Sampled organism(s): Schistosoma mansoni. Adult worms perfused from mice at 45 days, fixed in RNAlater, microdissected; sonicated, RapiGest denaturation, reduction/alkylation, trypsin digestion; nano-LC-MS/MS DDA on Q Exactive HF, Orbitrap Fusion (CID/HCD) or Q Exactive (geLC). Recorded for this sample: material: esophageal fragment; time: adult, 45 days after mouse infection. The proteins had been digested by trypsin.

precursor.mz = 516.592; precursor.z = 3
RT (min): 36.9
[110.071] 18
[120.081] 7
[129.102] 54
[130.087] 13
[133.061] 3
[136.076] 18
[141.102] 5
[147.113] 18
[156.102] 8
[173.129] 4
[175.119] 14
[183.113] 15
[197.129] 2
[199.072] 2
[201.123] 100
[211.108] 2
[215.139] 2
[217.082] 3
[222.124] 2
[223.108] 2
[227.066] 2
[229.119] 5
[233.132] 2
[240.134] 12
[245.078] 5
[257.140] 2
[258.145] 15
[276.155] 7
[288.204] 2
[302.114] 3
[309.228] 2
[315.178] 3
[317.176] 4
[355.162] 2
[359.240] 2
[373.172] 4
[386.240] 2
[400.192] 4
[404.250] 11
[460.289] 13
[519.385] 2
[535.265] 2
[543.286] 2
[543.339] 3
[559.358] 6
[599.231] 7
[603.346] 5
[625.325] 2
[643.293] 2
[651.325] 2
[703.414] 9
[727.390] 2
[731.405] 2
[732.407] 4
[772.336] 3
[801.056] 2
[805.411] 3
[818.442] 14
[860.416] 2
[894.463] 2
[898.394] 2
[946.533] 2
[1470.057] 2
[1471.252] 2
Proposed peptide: DIEDEKDWIKEK - 99%
Theoretical neutral mass: 1546.7515 Da; Bond coverage: 7 of 11; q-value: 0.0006; Protein: Spectrin beta chain (A0A3Q0KNV9); Species: Schistosoma mansoni; Neutral mass: 1546.754 Da
Explained peaks: 129.102 is y1-H2O | 130.087 is y1-NH3 | 147.113 is y1 | 201.123 is a2 | 211.108 is b2-H2O | 217.082 is int. ED-CO | 227.066 is int. ED-H2O | 229.119 is b2 | 245.078 is int. ED | 258.145 is y2-H2O | 276.155 is y2 | 302.114 is int. DW | 355.162 is int. DEK-H2O | 373.172 is int. DEK | 386.240 is y3-H2O | 404.250 is y3 | 651.325 is y10-H2O(2+) | 703.414 is y5 | 818.442 is y6 | 946.533 is y7